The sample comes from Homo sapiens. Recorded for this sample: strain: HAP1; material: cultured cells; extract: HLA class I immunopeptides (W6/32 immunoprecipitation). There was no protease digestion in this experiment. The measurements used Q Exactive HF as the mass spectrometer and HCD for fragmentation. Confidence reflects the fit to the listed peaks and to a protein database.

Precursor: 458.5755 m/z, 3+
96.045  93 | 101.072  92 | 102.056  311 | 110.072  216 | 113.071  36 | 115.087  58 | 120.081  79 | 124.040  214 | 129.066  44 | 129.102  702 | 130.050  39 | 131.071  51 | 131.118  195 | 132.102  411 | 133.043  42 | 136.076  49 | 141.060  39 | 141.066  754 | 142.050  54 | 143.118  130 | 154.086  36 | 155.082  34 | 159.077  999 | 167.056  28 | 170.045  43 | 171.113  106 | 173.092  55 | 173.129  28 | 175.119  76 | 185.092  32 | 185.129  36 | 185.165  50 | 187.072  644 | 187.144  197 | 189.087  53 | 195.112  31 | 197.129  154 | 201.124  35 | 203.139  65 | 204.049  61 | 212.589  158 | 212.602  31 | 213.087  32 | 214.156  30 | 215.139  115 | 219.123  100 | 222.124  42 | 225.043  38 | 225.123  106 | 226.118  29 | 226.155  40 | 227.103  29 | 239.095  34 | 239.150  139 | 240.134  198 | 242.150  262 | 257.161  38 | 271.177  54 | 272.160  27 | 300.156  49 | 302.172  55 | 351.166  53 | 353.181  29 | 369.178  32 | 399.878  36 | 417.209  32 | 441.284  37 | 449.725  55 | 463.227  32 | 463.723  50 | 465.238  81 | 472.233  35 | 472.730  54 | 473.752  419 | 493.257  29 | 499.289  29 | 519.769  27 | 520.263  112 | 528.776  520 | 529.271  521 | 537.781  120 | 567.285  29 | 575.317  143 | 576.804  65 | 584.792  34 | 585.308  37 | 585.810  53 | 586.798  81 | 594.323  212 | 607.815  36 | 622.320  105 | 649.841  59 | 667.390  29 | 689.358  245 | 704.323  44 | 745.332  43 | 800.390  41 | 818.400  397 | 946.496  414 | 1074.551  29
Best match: GEIQKENSREAL
Conf.: 0.99
Formula: C56H96N18O22; Explained intensity: 50%; From protein: Na(+)/H(+) exchange regulatory cofactor NHE-RF1 (NHERF1, O14745); Position in protein: 262-273; Species: Homo sapiens; Stretches of unproven order: G1-E2, S8-E10
Peak assignments:
Q immonium: 101.072
E immonium: 102.056
y_1+: 132.102
a_2+: 159.077
y_2-H2O+: 185.129
b_2+: 187.072
y_2+: 203.139
internal IQ-CO: 214.156
internal IQ: 242.150
internal QK: 257.161
a_3+: 272.160
b_3+: 300.156
y_8-NH3++: 465.238
y_8++: 473.752
internal EIQK: 499.289
y_9-H2O++: 528.776
y_9-NH3++: 529.271
y_9++: 537.781
y_5+: 575.317
y_10-NH3++: 585.810
y_10++: 594.323
y_11-H2O++: 649.841
y_6+: 689.358
y_7-H2O+: 800.390
y_7+: 818.400
y_8+: 946.496
y_9+: 1074.551